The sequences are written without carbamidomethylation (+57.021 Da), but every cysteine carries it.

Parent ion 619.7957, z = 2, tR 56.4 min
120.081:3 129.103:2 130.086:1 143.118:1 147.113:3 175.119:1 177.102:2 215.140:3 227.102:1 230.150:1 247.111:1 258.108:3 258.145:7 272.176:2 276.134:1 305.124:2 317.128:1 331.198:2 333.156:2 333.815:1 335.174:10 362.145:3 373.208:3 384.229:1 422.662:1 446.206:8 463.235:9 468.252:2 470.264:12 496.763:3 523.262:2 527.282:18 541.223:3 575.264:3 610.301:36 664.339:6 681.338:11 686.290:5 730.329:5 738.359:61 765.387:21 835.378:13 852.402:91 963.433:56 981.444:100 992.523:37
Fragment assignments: 120.081 -> Imm-F, 129.103 -> y_1-18, 130.086 -> y_1-17, 147.113 -> y_1, 230.150 -> a_3, 258.145 -> b_3, 276.134 -> int FQ, 317.128 -> int QGM, 333.156 -> int FQG, 335.174 -> y_3, 446.206 -> y_4-17, 463.235 -> y_4, 541.223 -> b_6-17, 610.301 -> y_5, 681.338 -> y_6, 738.359 -> y_7, 835.378 -> y_8-17, 852.402 -> y_8, 963.433 -> y_9-18, 981.444 -> y_9
Ranking:
1) SGIENGAFQGMK (almost certain)
Modified residues: none
Mass error: +0.6 ppm
Matched intensity: 75%
From protein: Decorin (DCN, P07585)
Neutral mass: 1237.577 Da
Peptide ends: one end was not made by the enzyme
Residues whose order the peaks leave open: S1-I3, G10-M11

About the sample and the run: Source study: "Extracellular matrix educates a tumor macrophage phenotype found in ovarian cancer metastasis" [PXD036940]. Origin (species): Homo sapiens. The study asks whether the tumor extracellular matrix directly educates tumor-associated macrophage phenotypes in ovarian cancer omental metastasis. Patient metastatic tissues were decellularized, and their ECM composition was profiled by ECM-focused proteomics; these profiles were grouped into ECM composition groups and related to disease score and immune cell counts. Monocytes were then cultured on the decellularized tissues. Sample conditions: clinical group: ovarian cancer metastasis; extract: ECM enrichment, urea solubilization, trypsin digest. The digesting enzyme was trypsin. Instrument for these spectra: Q Exactive.